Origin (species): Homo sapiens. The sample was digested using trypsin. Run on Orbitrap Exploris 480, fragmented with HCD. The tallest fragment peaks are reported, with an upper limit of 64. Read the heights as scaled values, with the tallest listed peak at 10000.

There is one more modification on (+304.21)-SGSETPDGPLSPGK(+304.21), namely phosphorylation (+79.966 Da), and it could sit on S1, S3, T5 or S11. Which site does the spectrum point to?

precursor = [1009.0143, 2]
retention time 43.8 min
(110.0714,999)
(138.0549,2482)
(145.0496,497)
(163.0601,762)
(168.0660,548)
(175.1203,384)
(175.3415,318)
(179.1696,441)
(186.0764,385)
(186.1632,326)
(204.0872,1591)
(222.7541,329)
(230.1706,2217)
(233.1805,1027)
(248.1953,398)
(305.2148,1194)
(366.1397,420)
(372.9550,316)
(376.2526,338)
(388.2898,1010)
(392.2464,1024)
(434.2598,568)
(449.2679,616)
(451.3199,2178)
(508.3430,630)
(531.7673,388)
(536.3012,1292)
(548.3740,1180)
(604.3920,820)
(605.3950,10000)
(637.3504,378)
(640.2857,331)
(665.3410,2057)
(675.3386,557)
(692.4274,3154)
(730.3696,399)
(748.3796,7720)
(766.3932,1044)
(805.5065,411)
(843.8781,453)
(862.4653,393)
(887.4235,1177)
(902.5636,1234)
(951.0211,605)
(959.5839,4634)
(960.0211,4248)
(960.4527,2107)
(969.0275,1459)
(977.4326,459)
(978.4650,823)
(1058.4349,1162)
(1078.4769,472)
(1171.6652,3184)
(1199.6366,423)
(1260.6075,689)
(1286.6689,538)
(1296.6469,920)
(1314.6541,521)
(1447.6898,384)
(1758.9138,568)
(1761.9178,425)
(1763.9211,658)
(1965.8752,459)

The modification is located at T5, i.e. (+304.21)-SGSET(+79.97)PDGPLSPGK(+304.21). b3+ at 536.3012 and b4+ at 665.3410: consistent with T5, not with S3. Judged by b1+ at 392.2464, b3+ at 536.3012 and b4+ at 665.3410, the fit is to T5 and not to S1. There is a fit between y4+ at 692.4274, y7+ at 959.5839 and y9+ at 1171.6652 and T5, and none between y4+ at 692.4274, y7+ at 959.5839 and y9+ at 1171.6652 and S11.

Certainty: very strong, 99%
What each peak is: 305.2148 (intact tag) | 392.2464 (b1+) | 449.2679 (b2+) | 451.3199 (y1+) | 508.3430 (y2+) | 536.3012 (b3+) | 605.3950 (y3+) | 637.3504 (a4+) | 665.3410 (b4+) | 692.4274 (y4+) | 748.3796 (b5-H3PO4+) | 805.5065 (y5+) | 902.5636 (y6+) | 959.5839 (y7+) | 960.0211 (precursor-H3PO4++) | 960.4527 (b7-H3PO4+) | 1058.4349 (b7+) | 1171.6652 (y9+) | 1314.6541 (b11-H3PO4+)